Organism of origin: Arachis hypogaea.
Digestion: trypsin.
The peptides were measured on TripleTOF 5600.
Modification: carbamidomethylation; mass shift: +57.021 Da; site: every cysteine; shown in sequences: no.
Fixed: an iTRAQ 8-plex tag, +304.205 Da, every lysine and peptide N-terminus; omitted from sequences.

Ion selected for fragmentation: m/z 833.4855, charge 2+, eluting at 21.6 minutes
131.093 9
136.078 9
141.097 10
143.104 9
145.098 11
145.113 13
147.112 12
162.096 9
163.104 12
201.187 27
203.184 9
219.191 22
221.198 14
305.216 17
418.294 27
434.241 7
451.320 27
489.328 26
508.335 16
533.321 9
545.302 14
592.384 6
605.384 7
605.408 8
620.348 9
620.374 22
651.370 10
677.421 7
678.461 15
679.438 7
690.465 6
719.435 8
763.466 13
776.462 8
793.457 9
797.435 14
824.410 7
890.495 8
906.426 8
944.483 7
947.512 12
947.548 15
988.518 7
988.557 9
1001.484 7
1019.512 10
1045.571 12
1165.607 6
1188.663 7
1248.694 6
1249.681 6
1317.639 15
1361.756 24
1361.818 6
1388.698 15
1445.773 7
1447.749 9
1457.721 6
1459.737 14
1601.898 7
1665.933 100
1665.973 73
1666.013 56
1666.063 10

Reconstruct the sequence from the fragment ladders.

Converting the precursor at m/z 833.4855 (2+) to neutral mass gives 1664.956 Da.

In the y series, reading runs from the C-terminus and begins at water plus a proton (19.018):
y1 451.320: +432.302 = K(+304.21)
y2 508.335: +57.015 = G
y 793.457: +285.122 = a gap, not read here
y 947.548: +154.091 = possibly G + P (order not shown)
y 1248.694: +301.146 = a gap, not read here
How far from the last y ion to MH+? 417.27 = L/I with the terminal +304.21

b ladder from the N-terminus, baseline proton = 1.007:
b1 418.294: +417.287 = L/I with the terminal +304.21
b2 489.328: +71.034 = A
b3 620.374: +131.046 = M
b4 719.435: +99.061 = V
b5 776.462: +57.027 = G
b7 988.557: +212.095 = possibly D + P (order not shown)
b8 1045.571: +57.014 = G
What is left from the last b ion to MH+ less water: 602.38 = a gap, not read here

Joining the ladders at b 776.462 and y 793.457: 97.05 = P
Joining the ladders at b 988.557 and y 793.457: 115.04 = a gap consistent with D
Joining the ladders at b 1045.571 and y 508.335: 113.07 = L/I

The steps fix LAMVGP[115.04 Da]GLGK, where a mass stands for residues that they leave open. Leu and Ile weigh the same, so both are written L.

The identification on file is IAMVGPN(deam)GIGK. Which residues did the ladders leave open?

N(deam) weighs 115.027, for the gap of 115.04.
Total: 1664.974 Da calculated, 1664.956 Da from the precursor.

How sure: 0.90
Interpreted peaks:
y(1) +K	451.32
y(2) +G	508.34
y(5) +N(deam)GI	793.46
y(7) +GP	947.55
y(10) +AMV	1248.69
b(1) +I	418.29
b(2) +A	489.33
b(3) +M	620.37
b(4) +V	719.44
b(5) +G	776.46
b(7) +PN(deam)	988.56
b(8) +G	1045.57
a(3)	592.38
precursor	1665.97